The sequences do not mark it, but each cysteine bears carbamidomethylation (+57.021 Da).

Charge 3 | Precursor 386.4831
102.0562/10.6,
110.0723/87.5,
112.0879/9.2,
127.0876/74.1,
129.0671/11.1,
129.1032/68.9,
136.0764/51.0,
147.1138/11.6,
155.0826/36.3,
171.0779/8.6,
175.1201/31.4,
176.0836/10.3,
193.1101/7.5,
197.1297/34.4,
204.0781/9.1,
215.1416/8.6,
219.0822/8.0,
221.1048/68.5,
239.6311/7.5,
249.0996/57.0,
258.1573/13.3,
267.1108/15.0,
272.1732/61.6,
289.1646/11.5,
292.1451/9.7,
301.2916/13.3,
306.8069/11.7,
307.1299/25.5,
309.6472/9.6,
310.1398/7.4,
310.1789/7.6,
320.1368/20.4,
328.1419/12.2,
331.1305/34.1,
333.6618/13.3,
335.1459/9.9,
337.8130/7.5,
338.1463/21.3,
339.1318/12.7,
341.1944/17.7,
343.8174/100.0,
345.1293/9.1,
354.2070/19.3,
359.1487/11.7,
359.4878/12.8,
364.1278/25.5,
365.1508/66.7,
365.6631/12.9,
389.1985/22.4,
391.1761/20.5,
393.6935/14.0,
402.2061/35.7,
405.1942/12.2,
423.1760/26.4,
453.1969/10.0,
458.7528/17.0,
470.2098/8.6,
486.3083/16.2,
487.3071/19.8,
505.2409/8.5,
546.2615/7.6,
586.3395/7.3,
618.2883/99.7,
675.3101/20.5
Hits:
1. (pyro)-QHDM(ox)GHM(ox)MR - 0.35
2. (pyro)-QHDM(ox)GHMM(ox)R - 0.30
3. (pyro)-QHDMGHM(ox)M(ox)R - 0.10
Observed mass: 1156.427 Da
Peaks accounted for for the leading candidate: 110.0723 H immonium, 221.1048 a2, 365.1508 parent-CH4SO(3+), 249.0996 b2, 175.1201 y1, 364.1278 b3, 389.1985 y3-CH4SO, 453.1969 y3, 112.0879 R-NH3 immonium

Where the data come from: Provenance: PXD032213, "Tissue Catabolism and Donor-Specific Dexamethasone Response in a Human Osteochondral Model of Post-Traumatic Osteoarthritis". Derived from Homo sapiens. Conditions of this sample: material: explant culture medium; clinical group: normal (Collins grade 0-1); treatment: mechanical injury + TNF-alpha/IL-6/sIL-6R; dose: 60% strain impact; 25 ng/mL TNF-alpha + 50 ng/mL IL-6 + 250 ng/mL sIL-6R; time: pooled medium days 3-21; medium: low-glucose phenol red-free DMEM. Digest: trypsin. Peptides were fragmented with HCD and the spectra were recorded on Q Exactive HF-X.